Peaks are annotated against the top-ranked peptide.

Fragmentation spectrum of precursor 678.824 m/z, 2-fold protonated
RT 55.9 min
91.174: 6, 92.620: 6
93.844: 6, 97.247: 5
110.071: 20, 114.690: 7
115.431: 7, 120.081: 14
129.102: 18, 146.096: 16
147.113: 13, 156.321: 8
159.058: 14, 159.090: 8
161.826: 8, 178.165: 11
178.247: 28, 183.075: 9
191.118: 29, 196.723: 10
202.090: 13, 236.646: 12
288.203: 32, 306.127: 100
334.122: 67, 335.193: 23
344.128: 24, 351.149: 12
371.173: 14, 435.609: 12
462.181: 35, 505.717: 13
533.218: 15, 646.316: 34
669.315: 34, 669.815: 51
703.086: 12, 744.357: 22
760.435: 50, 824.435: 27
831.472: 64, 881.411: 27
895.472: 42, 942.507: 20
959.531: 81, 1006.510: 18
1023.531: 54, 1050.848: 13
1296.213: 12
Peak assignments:
ion	m/z
y2 +LR	288.203
y6	824.435
y7 +A	895.472
y8 +Q	1023.531
b2 +[Delta:H(2)C(2)]-FC[Carbamidomethyl]	334.122
b3 +Q	462.181
b4 +A	533.218
y6-64	760.435
y7-64	831.472
y8-64	959.531
y8-17	1006.510
a1	146.096
a2	306.127
parent-18(2+)	669.815
Imm-F	120.081
Shortlist:
1. [Delta:H(2)C(2)]-FC[Carbamidomethyl]QAFM[Oxidation]LELR (40%)
2. something unlisted (60%)

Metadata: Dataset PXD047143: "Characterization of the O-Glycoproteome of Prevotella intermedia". Biological source: Prevotella intermedia ATCC 25611 = DSM 20706. Recorded for this sample: strain: ATCC 25611. Protease: trypsin. Spectra from Orbitrap Fusion Lumos.